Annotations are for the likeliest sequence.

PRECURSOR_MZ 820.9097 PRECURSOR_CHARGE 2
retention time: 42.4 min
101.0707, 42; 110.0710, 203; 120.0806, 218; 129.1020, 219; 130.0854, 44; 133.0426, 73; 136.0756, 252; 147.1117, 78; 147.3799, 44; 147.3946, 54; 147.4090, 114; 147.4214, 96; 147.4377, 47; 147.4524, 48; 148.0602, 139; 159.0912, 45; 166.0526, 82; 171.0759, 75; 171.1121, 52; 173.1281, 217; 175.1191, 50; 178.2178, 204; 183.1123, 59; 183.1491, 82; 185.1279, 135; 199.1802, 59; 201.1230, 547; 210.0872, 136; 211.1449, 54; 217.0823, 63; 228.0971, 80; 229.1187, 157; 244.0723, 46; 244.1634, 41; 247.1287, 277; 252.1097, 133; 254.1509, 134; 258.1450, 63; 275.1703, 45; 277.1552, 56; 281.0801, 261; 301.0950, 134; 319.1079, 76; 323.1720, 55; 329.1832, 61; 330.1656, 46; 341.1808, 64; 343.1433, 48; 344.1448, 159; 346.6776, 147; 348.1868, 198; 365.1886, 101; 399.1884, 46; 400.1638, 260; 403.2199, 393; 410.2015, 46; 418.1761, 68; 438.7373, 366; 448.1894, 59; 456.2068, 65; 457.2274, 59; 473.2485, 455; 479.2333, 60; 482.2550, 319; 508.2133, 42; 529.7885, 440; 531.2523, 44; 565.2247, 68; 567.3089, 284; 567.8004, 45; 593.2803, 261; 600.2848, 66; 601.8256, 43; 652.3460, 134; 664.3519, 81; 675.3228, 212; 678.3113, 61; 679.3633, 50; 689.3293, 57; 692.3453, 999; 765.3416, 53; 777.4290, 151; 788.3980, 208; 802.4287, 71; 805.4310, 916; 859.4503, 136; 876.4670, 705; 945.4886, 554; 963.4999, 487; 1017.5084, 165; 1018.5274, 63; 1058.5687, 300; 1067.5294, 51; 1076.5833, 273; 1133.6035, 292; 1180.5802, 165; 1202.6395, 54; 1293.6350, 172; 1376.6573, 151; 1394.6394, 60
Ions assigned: 110.0710 (imm(H)), 133.0426 (imm(C(cam))), 148.0602 (y1+), 171.1121 (int LG), 173.1281 (int SL-CO), 183.1123 (int SL-H2O), 185.1279 (int IA), 201.1230 (int SL), 229.1187 (y2-H2O+), 247.1287 (y2+), 252.1097 (b2+), 258.1450 (int SLG), 301.0950 (int GC[+57.0215]T-H2O), 319.1079 (int GC[+57.0215]T), 329.1832 (int ASLG), 330.1656 (y3-H2O+), 365.1886 (b3+), 403.2199 (b7++), 418.1761 (int SLGC[+57.0215]), 438.7373 (b8++), 473.2485 (b9-H2O++), 479.2333 (b4+), 482.2550 (b9++), 508.2133 (y4+), 529.7885 (b10-H2O++), 565.2247 (y5+), 567.3089 (b11++), 593.2803 (b5+), 664.3519 (a6+), 675.3228 (b6-NH3+), 678.3113 (y6+), 689.3293 (b13-NH3++), 692.3453 (b6+), 765.3416 (y7+), 777.4290 (a7+), 788.3980 (b7-NH3+), 805.4310 (b7+), 859.4503 (b8-NH3+), 876.4670 (b8+), 945.4886 (b9-H2O+), 963.4999 (b9+), 1058.5687 (b10-H2O+), 1076.5833 (b10+), 1133.6035 (b11+), 1293.6350 (b12+), 1376.6573 (b13-H2O+)
Candidate: HNLNNVIASLGC[+57.0215]TVE 0.99
Mods: carbamidomethylation on C12; Molecular formula: C68H113N21O24S; Calculated monoisotopic mass: 1639.7988 Da; Mass error: +3.7 ppm; Residues the ladder does not order: H1-N2

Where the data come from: Synthetic tryptic peptide pools, 1 h LC gradient, Orbitrap Fusion Lumos, DDA with HCD, ion trap CID, ETD fragmentation methods. The spectra were recorded with HCD fragmentation. Source: synthetic peptides.